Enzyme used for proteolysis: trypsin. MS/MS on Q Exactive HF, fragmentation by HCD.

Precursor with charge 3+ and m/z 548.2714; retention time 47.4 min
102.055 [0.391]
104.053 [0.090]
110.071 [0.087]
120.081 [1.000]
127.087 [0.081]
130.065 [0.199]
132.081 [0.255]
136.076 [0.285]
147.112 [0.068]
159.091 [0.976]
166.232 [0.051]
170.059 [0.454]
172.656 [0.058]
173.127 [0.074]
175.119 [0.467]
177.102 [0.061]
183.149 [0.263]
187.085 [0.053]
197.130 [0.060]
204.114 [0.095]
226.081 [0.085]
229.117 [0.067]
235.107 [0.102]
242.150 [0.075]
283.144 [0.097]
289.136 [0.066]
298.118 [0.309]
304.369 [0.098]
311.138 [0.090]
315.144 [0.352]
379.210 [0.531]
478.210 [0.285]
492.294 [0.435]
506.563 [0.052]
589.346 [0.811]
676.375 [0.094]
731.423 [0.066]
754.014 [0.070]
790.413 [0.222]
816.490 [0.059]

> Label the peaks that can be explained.
102.06 (immonium E), 120.08 (immonium F), 136.08 (immonium Y), 159.09 (immonium W), 175.12 (y1), 229.12 (internal VE), 283.14 (internal YF-CO), 298.12 (b2-NH3), 311.14 (internal YF), 315.14 (b2), 379.21 (y3), 478.21 (b3), 492.29 (y4), 589.35 (y5), 676.38 (y6), 790.41 (y7)

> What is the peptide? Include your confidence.
WQYFVENSPLGFR
Posterior probability: 0.99
Other contenders: nothing close

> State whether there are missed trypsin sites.
Count: 0.

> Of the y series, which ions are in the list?
y1, y3, y4, y5, y6 and y7.

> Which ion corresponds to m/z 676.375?
The peak at m/z 676.375 is the ion y6, which here means the last 6 residues (SPLGFR), charge 1+.

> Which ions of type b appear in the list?
b2 and b3.